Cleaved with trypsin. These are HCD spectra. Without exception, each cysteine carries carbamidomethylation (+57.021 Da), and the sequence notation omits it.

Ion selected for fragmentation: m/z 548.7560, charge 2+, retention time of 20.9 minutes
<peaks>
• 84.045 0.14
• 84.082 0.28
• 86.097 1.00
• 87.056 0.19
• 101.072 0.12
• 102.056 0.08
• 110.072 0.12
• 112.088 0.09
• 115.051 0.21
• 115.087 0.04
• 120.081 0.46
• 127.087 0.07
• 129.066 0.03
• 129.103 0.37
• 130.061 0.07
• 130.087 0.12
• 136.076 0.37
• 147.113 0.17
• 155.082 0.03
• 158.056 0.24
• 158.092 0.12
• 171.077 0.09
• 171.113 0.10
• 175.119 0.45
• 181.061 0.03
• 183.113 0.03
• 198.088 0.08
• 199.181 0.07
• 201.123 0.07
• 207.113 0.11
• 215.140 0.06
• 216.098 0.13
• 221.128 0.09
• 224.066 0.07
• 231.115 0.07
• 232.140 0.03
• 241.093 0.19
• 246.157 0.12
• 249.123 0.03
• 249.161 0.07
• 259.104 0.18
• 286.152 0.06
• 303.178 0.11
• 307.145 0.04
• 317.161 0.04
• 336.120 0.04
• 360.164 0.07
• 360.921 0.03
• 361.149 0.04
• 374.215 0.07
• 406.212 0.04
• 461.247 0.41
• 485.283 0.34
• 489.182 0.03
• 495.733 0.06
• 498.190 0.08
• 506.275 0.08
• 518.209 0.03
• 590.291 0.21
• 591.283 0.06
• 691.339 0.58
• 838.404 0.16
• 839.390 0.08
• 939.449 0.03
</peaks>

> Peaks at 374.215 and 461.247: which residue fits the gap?
The peaks are 87.032 apart, matching serine (S) with residue mass 87.032.

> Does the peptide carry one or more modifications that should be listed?
Yes, modified as follows: carbamylation on the N-terminus.

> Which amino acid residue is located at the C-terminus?
That is arginine (R).

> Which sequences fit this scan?
(carb)-NTFTESAGAR
P(correct): 0.99

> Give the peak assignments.
  175.12 y1 +R
  246.16 y2 +A
  303.18 y3 +G
  374.22 y4 +A
  461.25 y5 +S
  590.29 y6 +E
  691.34 y7 +T
  838.40 y8 +F
  939.45 y9 +T
  158.06 b1 +(carb)-N
  259.10 b2 +T
  158.09 y1-NH3
  286.15 y3-NH3
  241.09 b2-H2O
  130.06 a1
  198.09 internal-SAG-H2O
  216.10 internal-SAG
  84.05 Imm-E-H2O
  87.06 Imm-N
  102.06 Imm-E
  112.09 Imm-R-NH3
  120.08 Imm-F

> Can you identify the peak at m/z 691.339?
The peak at m/z 691.339 belongs to y7, i.e. the last 7 residues (TESAGAR), charge 1+.

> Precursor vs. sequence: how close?
The calculated value is m/z 548.7545, and the resulting error is +2.7 ppm.

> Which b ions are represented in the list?
b1 and b2.